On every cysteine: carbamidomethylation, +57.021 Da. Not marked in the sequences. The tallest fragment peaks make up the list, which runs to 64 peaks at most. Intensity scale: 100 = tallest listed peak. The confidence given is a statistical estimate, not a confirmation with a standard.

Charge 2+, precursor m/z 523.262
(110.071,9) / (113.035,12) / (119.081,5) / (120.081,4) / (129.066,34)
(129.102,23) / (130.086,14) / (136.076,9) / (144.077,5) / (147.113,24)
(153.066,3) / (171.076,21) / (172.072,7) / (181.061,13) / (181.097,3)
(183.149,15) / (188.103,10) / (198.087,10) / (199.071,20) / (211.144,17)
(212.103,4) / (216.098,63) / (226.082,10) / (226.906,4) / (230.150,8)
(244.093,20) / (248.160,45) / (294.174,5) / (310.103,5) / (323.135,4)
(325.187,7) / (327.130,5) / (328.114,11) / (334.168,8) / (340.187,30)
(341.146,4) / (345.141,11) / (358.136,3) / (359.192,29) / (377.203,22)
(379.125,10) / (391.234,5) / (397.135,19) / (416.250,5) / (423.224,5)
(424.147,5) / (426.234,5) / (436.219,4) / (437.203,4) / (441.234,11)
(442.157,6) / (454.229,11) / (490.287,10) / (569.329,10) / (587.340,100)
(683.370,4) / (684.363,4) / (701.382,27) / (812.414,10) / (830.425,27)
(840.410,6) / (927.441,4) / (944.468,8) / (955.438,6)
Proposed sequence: TNENPLETK (prob. 0.99)
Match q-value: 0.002; From protein: Sodium/potassium-transporting ATPase subunit alpha (A4LAB2); Measured neutral mass: 1044.509 Da; Order not shown by the fragments: none
Ion assignments: 129.102 [y1-H2O+], 130.086 [y1-NH3+], 147.113 [y1+], 183.149 [int PL-CO], 188.103 [a2+], 198.087 [b2-H2O+], 199.071 [b2-NH3+], 211.144 [int PL], 212.103 [int NP], 216.098 [b2+], 226.082 [int NE-H2O], 230.150 [y2-H2O+], 244.093 [int NE], 248.160 [y2+], 294.174 [y5++], 323.135 [int ENP-H2O], 325.187 [int NPL], 327.130 [b3-H2O+], 328.114 [b3-NH3+], 340.187 [int PLE], 341.146 [int ENP], 345.141 [b3+], 358.136 [int NEN], 359.192 [y3-H2O+], 377.203 [y3+], 441.234 [int PLET], 442.157 [b4-NH3+], 454.229 [int ENPL], 490.287 [y4+], 569.329 [y5-H2O+], 587.340 [y5+], 683.370 [y6-H2O+], 684.363 [y6-NH3+], 701.382 [y6+], 812.414 [y7-H2O+], 830.425 [y7+], 927.441 [y8-NH3+], 944.468 [y8+]

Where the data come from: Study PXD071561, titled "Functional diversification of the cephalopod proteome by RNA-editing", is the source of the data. Biological source: Doryteuthis pealeii. Enzyme used for proteolysis: trypsin. Instrument: Orbitrap Exploris 480; fragmentation: HCD.